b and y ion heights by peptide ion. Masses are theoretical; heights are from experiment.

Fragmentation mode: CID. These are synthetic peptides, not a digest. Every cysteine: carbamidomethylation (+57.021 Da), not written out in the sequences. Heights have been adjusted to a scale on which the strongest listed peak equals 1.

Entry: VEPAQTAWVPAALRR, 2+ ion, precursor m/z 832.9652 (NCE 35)
	326.171/0.001 b3
	331.220/0.004 y2
	397.208/0.004 b4
	444.304/0.003 y3
	515.341/0.007 y4
	520.312/0.006 y9++
	525.267/0.004 b5
	570.835/0.014 y10++
	586.378/0.006 y5
	626.314/0.025 b6
	634.865/0.014 y11++
	670.383/0.007 y12++
	683.431/0.072 y6
	697.352/0.029 b7
	718.910/1.000 y13++
	745.909/0.003 b14++
	782.500/0.024 y7
	783.431/0.028 y14++
	883.431/0.018 b8
	968.579/0.029 y8
	982.499/0.015 b9
	1039.616/0.022 y9
	1079.552/0.003 b10
	1140.664/0.021 y10
	1221.626/0.001 b12
	1268.722/0.005 y11
	1339.759/0.002 y12
	1436.812/0.005 y13
	1490.811/0.034 b14

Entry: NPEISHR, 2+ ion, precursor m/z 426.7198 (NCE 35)
	175.119/0.093 y1
	212.103/0.133 b2
	256.651/0.010 y4++
	312.178/0.485 y2
	321.172/0.120 y5++
	341.146/0.192 b3
	369.698/1.000 y6++
	399.210/0.608 y3
	454.230/0.084 b4
	512.294/0.388 y4
	541.262/0.039 b5
	641.337/0.488 y5
	678.321/0.050 b6
	738.389/0.026 y6

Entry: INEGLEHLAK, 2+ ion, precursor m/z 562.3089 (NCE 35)
	218.150/0.076 y2
	228.134/0.213 b2
	299.171/0.001 y5++
	331.234/0.074 y3
	357.177/0.197 b3
	384.224/0.102 y7++
	397.196/0.064 b7++
	414.198/0.067 b4
	448.745/0.100 y8++
	453.738/0.064 b8++
	468.293/0.203 y4
	489.256/0.041 b9++
	505.767/0.722 y9++
	527.282/0.042 b5
	597.336/0.327 y5
	656.325/0.031 b6
	710.420/0.118 y6
	767.441/1.000 y7
	793.384/0.093 b7
	896.484/0.674 y8
	906.468/0.157 b8
	977.505/0.205 b9
	1010.527/0.137 y9

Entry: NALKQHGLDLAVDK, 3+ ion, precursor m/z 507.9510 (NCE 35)
	147.113/0.015 y1
	181.108/0.004 y3++
	186.087/0.100 b2
	262.140/0.058 y2
	273.168/0.005 y5++
	278.166/0.003 b5++
	299.171/0.111 b3
	346.696/0.110 b6++
	361.208/0.060 y3
	375.206/0.087 b7++
	387.224/0.010 y7++
	415.735/0.004 y8++
	427.266/0.012 b4
	432.245/0.132 y4
	484.264/0.076 y9++
	489.262/0.253 b9++
	545.329/0.165 y5
	548.293/0.055 y10++
	555.325/0.007 b5
	581.322/0.104 b11++
	612.341/0.214 y11++
	630.857/0.090 b12++
	660.356/0.300 y6
	668.883/1.000 y12++
	688.370/0.230 b13++
	692.384/0.040 b6
	704.401/0.148 y13++
	749.405/0.010 b7
	773.440/0.104 y7
	830.462/0.246 y8
	862.489/0.003 b8
	967.521/0.020 y9
	977.516/0.012 b9
	1090.600/0.001 b10
	1095.579/0.013 y10
	1223.674/0.001 y11
	1260.706/0.001 b12

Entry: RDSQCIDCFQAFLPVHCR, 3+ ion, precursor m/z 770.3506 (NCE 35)
	236.608/0.007 y3++
	244.117/0.006 b4++
	272.135/0.012 b2
	286.142/0.008 y4++
	324.132/0.008 b5++
	334.668/0.133 y5++
	335.150/0.133 y2
	359.167/0.004 b3
	380.674/0.007 b6++
	391.211/0.046 y6++
	438.187/0.009 b7++
	464.745/0.025 y7++
	472.209/0.079 y3
	487.226/0.034 b4
	500.263/0.031 y8++
	518.203/0.012 b8++
	564.293/0.027 y9++
	571.277/0.048 y4
	591.737/0.026 b9++
	637.827/0.051 y10++
	647.257/0.073 b5
	655.766/0.067 b10++
	668.330/1.000 y5
	691.285/0.337 b11++
	717.842/0.072 y11++
	760.341/0.081 b6
	775.356/0.004 y12++
	781.414/0.180 y6
	821.361/0.068 b13++
	831.898/0.018 y13++
	875.368/0.112 b7
	919.422/0.016 b15++
	928.482/0.268 y7
	987.951/0.044 b16++
	999.519/0.199 y8
	1019.458/0.025 y16++
	1035.398/0.107 b8
	1067.966/0.016 b17++
	1076.972/0.010 y17++
	1127.578/0.055 y9
	1182.467/0.060 b9
	1274.646/0.007 y10
	1310.525/0.034 b10
	1381.562/0.042 b11
	1434.677/0.001 y11
	1528.631/0.034 b12
	1641.715/0.039 b13
	1837.836/0.001 b15

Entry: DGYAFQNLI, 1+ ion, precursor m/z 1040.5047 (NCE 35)
	336.119/0.008 b3
	359.229/0.004 y3
	407.156/0.024 b4
	487.287/0.048 y4
	554.225/0.036 b5
	634.356/0.091 y5
	682.283/0.098 b6
	705.393/0.029 y6
	796.326/0.101 b7
	868.456/0.021 y7
	909.410/1.000 b8
	925.478/0.006 y8

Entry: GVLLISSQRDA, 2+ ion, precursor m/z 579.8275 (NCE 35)
	205.082/0.064 y2
	270.181/0.233 b3
	332.156/0.001 y6++
	361.183/0.156 y3
	383.265/0.396 b4
	388.698/0.009 y7++
	445.241/0.032 y8++
	477.790/0.164 b9++
	489.242/0.171 y4
	496.349/0.650 b5
	501.783/0.260 y9++
	535.304/0.668 b10++
	551.317/0.011 y10++
	576.274/0.018 y5
	583.381/0.017 b6
	663.306/1.000 y6
	670.413/0.081 b7
	776.390/0.587 y7
	798.472/0.093 b8
	889.474/0.180 y8
	954.573/0.248 b9
	1002.558/0.033 y9
	1069.600/0.005 b10
	1101.626/0.001 y10

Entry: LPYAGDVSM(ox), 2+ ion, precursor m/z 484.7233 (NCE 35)
	166.053/0.656 y1
	211.144/0.029 b2
	253.085/0.419 y2
	352.154/0.085 y3
	374.207/0.054 b3
	445.245/0.077 b4
	467.181/0.255 y4
	502.266/0.056 b5
	524.202/0.072 y5
	595.239/0.061 y6
	617.293/0.100 b6
	716.361/0.685 b7
	758.303/0.021 y7
	803.393/1.000 b8
	855.355/0.009 y8

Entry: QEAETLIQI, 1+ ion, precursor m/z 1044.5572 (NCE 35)
	329.146/0.036 b3
	373.245/0.031 y3
	458.188/0.041 b4
	486.329/0.024 y4
	559.236/0.070 b5
	587.376/0.044 y5
	672.320/0.494 b6
	716.419/0.028 y6
	785.404/1.000 b7
	787.456/0.058 y7
	913.463/0.662 b8
	916.499/0.007 y8